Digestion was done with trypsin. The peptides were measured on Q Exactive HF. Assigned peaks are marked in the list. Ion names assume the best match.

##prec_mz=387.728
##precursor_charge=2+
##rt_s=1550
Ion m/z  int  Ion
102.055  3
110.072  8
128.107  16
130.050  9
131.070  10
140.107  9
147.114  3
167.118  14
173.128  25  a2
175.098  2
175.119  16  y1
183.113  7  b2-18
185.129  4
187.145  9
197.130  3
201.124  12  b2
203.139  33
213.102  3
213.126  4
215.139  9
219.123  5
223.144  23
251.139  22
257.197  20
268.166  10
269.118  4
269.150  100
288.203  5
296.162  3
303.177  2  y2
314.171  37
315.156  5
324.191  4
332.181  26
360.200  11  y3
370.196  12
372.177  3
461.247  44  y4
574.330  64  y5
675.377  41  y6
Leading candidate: VTLTGQR
Confidence in the match: 0.99
Mods: none
Intensity explained: 35%
Protein match: Nucleolar protein NET1 (NET1, P47035)
Location: 308-314